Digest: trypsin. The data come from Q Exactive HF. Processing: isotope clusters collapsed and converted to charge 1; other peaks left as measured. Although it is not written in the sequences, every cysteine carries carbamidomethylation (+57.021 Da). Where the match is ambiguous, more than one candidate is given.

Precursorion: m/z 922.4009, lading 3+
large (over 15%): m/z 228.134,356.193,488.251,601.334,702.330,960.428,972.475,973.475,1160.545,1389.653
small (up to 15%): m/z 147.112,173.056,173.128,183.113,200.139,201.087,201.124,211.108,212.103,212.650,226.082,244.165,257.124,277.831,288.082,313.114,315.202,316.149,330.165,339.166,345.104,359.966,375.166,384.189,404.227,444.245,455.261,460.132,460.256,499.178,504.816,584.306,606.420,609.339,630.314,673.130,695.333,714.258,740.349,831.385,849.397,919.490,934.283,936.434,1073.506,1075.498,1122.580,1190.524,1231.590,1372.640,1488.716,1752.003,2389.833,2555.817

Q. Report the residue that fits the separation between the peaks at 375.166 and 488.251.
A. Taking the difference yields 113.085, in agreement with leucine or isoleucine (L/I), residue mass 113.084.

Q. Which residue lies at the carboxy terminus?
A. Lysine, written K.

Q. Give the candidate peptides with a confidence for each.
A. {"NPYLLSEEEDGDGDASIENSDAEAPK": "very high"}

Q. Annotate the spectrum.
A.
147.11 y1
212.10 b2
244.17 y2
288.08 internal DGD
315.20 y3
330.17 internal LSE
345.10 internal DGDG
375.17 b3
444.25 y4
460.26 a4
488.25 b4
584.31 b5-NH3
601.33 b5
630.31 y6
831.39 y8
960.43 y9
1073.51 y10
1075.50 b9
1160.55 y11
1190.52 b10
1231.59 y12